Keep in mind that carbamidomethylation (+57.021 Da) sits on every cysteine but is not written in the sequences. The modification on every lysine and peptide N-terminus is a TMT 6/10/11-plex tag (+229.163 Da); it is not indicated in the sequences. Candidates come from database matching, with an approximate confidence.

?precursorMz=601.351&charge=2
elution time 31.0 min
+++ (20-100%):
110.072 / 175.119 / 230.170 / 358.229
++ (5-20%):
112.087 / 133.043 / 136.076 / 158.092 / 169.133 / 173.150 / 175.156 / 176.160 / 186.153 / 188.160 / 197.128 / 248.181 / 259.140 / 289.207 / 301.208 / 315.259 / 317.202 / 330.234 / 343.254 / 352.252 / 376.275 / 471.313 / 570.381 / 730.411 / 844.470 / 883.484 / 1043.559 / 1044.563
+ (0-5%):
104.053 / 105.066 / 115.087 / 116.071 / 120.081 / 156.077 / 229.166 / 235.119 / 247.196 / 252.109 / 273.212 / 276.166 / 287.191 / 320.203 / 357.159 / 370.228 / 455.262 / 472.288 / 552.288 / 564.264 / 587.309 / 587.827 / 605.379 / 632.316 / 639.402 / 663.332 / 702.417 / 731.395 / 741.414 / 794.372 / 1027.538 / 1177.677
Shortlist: {"QLVCPVTR": 0.99}
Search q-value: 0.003; From protein: Carboxypeptidase N subunit 2 (CPN2, P22792); Position in protein: 442-449; Taxon: Homo sapiens; Precursor neutral mass: 1200.687 Da
Annotation:
imm. R-NH3 112.087
imm. C(cam) 133.043
y1-NH3 158.092
y1 175.119
tag ion 230.170
y2-NH3 259.140
y2 276.166
a1 330.234
VCP internal 357.159
b1 358.229
y4-NH3 455.262
b2 471.313
y4 472.288
b3 570.381
y5 632.316
a4 702.417
b4 730.411
y7 844.470

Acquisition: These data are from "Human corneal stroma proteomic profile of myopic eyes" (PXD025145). The sample originates from Homo sapiens. For digestion, trypsin was used. Spectra from Q Exactive, fragmentation method HCD.